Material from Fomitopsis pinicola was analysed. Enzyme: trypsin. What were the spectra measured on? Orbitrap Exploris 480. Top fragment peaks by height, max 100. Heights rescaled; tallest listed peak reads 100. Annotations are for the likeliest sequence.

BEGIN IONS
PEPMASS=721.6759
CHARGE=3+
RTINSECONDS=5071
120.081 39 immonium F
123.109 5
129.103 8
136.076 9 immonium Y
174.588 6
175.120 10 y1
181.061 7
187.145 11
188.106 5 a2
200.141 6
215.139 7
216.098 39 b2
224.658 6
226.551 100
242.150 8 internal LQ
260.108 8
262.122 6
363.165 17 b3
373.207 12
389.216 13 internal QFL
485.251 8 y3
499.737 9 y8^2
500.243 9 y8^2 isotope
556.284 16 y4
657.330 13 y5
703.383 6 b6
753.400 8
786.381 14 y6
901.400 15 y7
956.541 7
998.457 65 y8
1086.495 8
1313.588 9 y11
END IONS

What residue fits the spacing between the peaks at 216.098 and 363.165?
Gap 147.067: phenylalanine (F), residue mass 147.068.

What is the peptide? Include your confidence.
SQFLQVFNNSPDETAFYR 0.99

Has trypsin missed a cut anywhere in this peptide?
No.